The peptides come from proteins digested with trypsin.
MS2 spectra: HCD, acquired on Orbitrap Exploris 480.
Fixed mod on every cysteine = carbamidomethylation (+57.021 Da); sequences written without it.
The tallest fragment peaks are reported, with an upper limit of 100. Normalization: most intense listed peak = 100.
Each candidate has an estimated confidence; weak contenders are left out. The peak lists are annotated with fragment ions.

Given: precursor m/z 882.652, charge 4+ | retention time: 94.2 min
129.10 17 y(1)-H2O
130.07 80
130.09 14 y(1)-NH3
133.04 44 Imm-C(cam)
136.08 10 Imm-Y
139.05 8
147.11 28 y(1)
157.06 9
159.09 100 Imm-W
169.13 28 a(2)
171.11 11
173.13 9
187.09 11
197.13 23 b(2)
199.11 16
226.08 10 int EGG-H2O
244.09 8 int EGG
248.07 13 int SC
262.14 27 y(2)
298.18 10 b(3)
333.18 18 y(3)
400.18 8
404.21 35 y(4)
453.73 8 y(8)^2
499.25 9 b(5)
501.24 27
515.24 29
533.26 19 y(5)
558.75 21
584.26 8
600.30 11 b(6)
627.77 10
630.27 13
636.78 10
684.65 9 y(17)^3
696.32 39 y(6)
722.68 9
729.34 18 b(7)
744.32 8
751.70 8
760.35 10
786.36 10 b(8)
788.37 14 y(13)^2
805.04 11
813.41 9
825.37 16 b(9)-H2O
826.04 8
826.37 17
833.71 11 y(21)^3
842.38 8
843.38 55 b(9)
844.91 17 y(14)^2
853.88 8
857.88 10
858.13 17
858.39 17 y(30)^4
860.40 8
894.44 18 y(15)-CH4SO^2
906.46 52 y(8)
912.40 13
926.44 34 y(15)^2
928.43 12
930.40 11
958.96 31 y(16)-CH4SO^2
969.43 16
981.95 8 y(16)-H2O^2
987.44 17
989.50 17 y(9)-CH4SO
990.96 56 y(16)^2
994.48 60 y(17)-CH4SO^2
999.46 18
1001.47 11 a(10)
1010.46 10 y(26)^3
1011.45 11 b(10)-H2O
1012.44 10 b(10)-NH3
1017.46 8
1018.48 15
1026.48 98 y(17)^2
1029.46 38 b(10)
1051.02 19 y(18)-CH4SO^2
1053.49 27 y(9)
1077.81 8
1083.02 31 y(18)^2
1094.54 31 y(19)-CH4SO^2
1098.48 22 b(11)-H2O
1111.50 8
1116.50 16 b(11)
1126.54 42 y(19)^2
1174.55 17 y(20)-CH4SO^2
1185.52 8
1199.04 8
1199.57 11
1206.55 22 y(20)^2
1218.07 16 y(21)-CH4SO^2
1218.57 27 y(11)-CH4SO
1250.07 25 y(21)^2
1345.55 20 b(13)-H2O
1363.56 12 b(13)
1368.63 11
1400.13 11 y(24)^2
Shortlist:
  PVTSNTEGGWSCSLAEYIRHNDM[+15.9949]PIYEAADK (weak, 45%)
  VPTSNTEGGWSCSLAEYIRHNDM[+15.9949]PIYEAADK (very weak, 30%)
Measured neutral mass: 3526.579 Da